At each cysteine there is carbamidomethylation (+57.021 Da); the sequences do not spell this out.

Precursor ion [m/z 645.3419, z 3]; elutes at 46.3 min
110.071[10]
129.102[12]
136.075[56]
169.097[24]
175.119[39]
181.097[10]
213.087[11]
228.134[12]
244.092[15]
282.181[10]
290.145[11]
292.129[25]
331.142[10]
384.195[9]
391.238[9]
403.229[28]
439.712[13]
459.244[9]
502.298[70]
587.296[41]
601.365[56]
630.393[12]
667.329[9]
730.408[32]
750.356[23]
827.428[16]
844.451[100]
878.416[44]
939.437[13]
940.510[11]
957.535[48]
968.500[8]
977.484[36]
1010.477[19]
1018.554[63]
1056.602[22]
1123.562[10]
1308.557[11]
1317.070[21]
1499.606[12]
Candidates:
  KQAMQYQVLNEVVIDR (prob. 99%)
Modified residues: none | Explained intensity: 72% | Cleavages seen: 11 of 15 | Source protein: NAD kinase (NADK, O95544) | Location: 275-290 | Measured neutral mass: 1933.004 Da | Stretches of unproven order: K1-Q5
Fragment matches:
m/z 136.075: immonium Y
m/z 175.119: y(1)
m/z 228.134: QV internal
m/z 244.092: NE internal
m/z 290.145: y(2)
m/z 292.129: QY internal
m/z 331.142: QAM internal
m/z 403.229: y(3)
m/z 439.712: b(7)++
m/z 502.298: y(4)
m/z 587.296: b(5)
m/z 601.365: y(5)
m/z 667.329: b(11)++
m/z 730.408: y(6)
m/z 750.356: b(6)
m/z 827.428: y(7)-NH3
m/z 844.451: y(7)
m/z 878.416: b(7)
m/z 940.510: y(8)-NH3
m/z 957.535: y(8)
m/z 977.484: b(8)
m/z 1056.602: y(9)

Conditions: Species: Homo sapiens. Precursors were fragmented using HCD.